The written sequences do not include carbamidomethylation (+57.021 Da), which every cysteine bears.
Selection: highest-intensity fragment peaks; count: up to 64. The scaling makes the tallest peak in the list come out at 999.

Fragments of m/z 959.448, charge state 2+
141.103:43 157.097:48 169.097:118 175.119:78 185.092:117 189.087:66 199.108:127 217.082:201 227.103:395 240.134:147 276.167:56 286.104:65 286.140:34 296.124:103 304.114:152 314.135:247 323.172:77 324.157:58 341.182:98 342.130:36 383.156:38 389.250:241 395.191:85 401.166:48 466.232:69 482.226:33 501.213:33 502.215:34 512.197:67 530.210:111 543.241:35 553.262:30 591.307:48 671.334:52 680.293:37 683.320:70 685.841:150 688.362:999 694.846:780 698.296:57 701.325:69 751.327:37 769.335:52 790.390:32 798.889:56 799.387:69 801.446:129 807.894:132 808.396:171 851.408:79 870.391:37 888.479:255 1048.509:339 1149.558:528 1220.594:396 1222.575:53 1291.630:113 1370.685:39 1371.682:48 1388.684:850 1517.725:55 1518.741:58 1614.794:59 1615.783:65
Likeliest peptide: SESPEPAATCSLPSDLTR, probability 0.99
Elemental formula: C78H128N22O32S; Matched intensity: 93%; Cleavages seen: 15 of 17; Observed mass: 1916.881 Da
Explained peaks:
141.103 43 PA-CO internal
157.097 48 SP-CO internal
169.097 118 PA internal
175.119 78 y1
185.092 117 SP internal
189.087 66 a2
199.108 127 PE-CO internal
217.082 201 b2
227.103 395 PE internal
240.134 147 PAA internal
276.167 56 y2
286.104 65 b3-H2O
286.140 34 unknown
296.124 103 ESP-H2O internal
304.114 152 b3
314.135 247 ESP internal
323.172 77 unknown
324.157 58 PEP internal
341.182 98 PAAT internal
342.130 36 unknown
383.156 38 b4-H2O
389.250 241 y3
395.191 85 PEPA internal
401.166 48 b4
466.232 69 PEPAA internal
482.226 33 unknown
501.213 33 PAATC internal
502.215 34 a5
512.197 67 b5-H2O
530.210 111 b5
543.241 35 unknown
553.262 30 unknown
591.307 48 y5
671.334 52 y6-NH3
680.293 37 b7-H2O
683.320 70 unknown
685.841 150 y13-H2O++
688.362 999 y6
694.846 780 y13++
698.296 57 b7
701.325 69 unknown
751.327 37 b8-H2O
769.335 52 b8
790.390 32 unknown
798.889 56 y15-H2O++
799.387 69 y15-NH3++
801.446 129 y7
807.894 132 y15++
808.396 171 y15++ isotope
851.408 79 y16++
870.391 37 b9
888.479 255 y8
1048.509 339 y9
1149.558 528 y10
1220.594 396 y11
1222.575 53 unknown
1291.630 113 y12
1370.685 39 y13-H2O
1371.682 48 y13-H2O isotope
1388.684 850 y13
1517.725 55 y14
1518.741 58 y14 isotope
1614.794 59 unknown
1615.783 65 unknown

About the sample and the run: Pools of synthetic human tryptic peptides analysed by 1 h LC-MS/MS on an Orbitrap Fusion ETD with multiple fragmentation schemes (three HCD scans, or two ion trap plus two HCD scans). Sample details: run type: standard. The fragments were produced by HCD. Origin: chemical peptide synthesis.